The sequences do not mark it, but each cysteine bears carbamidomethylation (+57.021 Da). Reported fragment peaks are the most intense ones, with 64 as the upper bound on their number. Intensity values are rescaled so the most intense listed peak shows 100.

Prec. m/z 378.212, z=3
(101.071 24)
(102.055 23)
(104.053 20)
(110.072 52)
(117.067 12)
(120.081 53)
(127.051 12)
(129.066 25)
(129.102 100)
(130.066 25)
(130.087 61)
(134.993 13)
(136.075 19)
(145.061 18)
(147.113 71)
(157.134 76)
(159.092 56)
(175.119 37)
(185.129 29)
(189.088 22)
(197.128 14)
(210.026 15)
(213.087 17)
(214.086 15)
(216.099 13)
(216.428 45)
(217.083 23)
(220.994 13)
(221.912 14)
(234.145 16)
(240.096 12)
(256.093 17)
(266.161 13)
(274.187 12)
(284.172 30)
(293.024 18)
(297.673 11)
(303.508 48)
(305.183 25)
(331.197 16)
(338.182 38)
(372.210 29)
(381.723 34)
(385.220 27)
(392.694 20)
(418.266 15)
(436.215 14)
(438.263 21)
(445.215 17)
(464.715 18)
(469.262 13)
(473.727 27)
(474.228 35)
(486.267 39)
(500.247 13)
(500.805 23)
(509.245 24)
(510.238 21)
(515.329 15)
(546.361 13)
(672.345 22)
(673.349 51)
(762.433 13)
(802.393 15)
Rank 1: QELTDKLASK
Assignment confidence: near certain, 99%
Calculated mass: 1131.6136 Da
Share of listed intensity explained: 28%
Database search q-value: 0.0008
From protein: UDP-N-acetylmuramate--L-alanine ligase (murC, A0ABT6TDF5)
Residues: 39-48
Neutral mass: 1131.614 Da
Order taken from the database: Q1-E2
What each peak is:
a1	101.071
imm. E	102.055
y1-H2O	129.102
y1-NH3	130.087
y1	147.113
y2	234.145
b2-H2O	240.096
y3	305.183
y6++	331.197
parent-H2O+++	372.210
y7++	381.723
y4	418.266
y8++	438.263
y5	546.361
y7	762.433

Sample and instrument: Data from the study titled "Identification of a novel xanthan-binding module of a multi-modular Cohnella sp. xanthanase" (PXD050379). The biological source of the sample is Cohnella sp. Sample details: strain: 56 VKM B-36720; genome: JAZDQE000000000; material: culture supernatant (secretome); extract: in-gel tryptic digest. Digestion of the proteins employed trypsin. MS/MS on Q Exactive HF, fragmentation by HCD.